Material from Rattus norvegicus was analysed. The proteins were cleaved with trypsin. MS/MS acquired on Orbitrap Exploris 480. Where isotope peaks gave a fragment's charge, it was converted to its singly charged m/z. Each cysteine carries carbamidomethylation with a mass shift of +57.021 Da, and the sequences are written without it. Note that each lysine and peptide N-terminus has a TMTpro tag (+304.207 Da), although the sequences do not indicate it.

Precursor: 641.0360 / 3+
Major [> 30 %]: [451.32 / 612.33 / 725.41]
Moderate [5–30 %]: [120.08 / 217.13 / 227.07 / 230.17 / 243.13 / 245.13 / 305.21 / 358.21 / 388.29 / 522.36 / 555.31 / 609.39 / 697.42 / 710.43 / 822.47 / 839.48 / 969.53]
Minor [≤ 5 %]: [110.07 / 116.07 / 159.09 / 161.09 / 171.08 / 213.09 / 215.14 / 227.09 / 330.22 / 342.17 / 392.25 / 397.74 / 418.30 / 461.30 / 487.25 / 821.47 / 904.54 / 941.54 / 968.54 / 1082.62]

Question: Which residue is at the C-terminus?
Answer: Lysine, K.

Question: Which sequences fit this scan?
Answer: SYGIPFIETSAK
Assignment confidence: 0.99

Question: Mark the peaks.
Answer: 120.08 = F immonium, 215.14 = internal IE-CO, 217.13 = internal PF-CO, 243.13 = internal IE, 245.13 = internal PF, 305.21 = tag ion, 358.21 = internal IPF, 392.25 = b1, 451.32 = y1, 487.25 = internal PFIE, 522.36 = y2, 555.31 = b2, 609.39 = y3, 612.33 = b3, 697.42 = a4, 710.43 = y4, 725.41 = b4, 821.47 = y5-H2O, 822.47 = b5, 839.48 = y5, 941.54 = a6, 969.53 = b6, 1082.62 = b7

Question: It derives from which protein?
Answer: GTPase KRas (Kras, P08644), residues 136 to 147 (shared; other genes: 1).